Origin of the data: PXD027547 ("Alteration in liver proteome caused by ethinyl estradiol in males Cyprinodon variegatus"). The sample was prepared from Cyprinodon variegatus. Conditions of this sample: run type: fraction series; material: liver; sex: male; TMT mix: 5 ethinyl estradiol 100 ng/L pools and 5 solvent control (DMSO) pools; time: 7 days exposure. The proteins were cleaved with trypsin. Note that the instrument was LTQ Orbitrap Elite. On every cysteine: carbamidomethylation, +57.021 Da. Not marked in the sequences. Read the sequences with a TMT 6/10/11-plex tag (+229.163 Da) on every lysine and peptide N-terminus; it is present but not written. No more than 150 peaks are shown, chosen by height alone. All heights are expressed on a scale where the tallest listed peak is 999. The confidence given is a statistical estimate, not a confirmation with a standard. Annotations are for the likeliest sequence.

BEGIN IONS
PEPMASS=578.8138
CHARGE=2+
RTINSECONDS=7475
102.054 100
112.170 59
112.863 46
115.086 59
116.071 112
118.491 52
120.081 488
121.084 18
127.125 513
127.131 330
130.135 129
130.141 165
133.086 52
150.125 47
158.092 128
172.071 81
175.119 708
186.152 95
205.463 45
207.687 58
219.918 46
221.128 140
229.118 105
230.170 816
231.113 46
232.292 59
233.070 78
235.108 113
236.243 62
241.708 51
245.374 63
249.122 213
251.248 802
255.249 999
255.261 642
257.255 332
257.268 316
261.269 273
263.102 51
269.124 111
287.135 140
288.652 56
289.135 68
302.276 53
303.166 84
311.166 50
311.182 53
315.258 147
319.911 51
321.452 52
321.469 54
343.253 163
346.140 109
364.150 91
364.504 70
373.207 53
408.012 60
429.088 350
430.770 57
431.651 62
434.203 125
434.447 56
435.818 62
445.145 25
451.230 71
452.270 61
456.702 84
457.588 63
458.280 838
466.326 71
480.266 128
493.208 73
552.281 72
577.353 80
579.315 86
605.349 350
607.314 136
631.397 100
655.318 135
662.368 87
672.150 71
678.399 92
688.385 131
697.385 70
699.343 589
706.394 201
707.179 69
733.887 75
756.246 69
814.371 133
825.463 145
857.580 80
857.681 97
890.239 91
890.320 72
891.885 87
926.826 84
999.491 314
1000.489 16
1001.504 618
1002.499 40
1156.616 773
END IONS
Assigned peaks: 175.119 y1 | 451.230 y3 | 552.281 y4 | 699.343 y5 | 814.371 y6 | 343.253 b1 | 458.280 b2 | 605.349 b3 | 706.394 b4 | 158.092 y1-NH3 | 287.135 y2-NH3 | 434.203 y3-NH3 | 688.385 b4-H2O | 315.258 a1 | 678.399 a4 | 1156.616 p | 346.140 int(DFT-H2O) | 364.150 int(DFT) | 102.054 imm(E) | 120.081 imm(F) | 230.170 cleaved tag | 127.125 reporter ion | 127.131 reporter ion | 130.135 reporter ion | 130.141 reporter ion | 121.084 imm(F) isotope
Leading candidate: IDFTFER
Assignment confidence: 0.95
PTMs: only the fixed ones
Elemental formula: C51[13C]4H82N11[15N]O15
Calculated monoisotopic mass: 1155.6127 Da
Mass error: +0.3 ppm
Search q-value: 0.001
Neutral mass: 1155.613 Da
Residues whose order the peaks leave open: F5-E6